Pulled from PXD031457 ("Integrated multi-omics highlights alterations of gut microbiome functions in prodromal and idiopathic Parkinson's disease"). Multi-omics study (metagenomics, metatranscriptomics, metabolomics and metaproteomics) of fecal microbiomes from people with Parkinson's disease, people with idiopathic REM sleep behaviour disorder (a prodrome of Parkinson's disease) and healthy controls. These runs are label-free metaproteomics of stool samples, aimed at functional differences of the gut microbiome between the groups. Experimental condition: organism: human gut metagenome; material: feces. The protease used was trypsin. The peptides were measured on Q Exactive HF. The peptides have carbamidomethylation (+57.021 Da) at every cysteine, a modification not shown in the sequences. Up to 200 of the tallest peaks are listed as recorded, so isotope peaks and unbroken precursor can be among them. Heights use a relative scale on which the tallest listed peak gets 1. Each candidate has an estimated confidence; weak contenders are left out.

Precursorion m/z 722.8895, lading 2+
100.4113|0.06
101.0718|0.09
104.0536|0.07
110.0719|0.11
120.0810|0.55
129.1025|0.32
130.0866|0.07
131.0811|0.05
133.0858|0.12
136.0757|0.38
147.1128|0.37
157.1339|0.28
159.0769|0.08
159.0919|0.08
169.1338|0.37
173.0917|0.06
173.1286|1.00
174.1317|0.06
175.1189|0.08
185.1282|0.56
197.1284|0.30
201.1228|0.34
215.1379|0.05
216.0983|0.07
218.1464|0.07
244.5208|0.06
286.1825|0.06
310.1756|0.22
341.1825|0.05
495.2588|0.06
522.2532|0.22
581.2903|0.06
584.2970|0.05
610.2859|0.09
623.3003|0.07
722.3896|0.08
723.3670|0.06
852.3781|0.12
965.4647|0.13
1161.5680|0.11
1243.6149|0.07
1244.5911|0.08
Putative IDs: {"LAVPVINDTPDYK": "99%"}
PTMs: none
Formula: C66H105N15O21
Error: +2.4 ppm
Explained intensity: 42%
Fragment matches: [(129.10, "y1-18"), (130.09, "y1-17"), (136.08, "imm. Y"), (147.11, "y1"), (157.13, "a2"), (185.13, "b2"), (310.18, "y2"), (522.25, "y4"), (581.29, "y10^2"), (623.30, "y5"), (852.38, "y7"), (965.46, "y8"), (1161.57, "y10"), (1243.61, "y11-17")]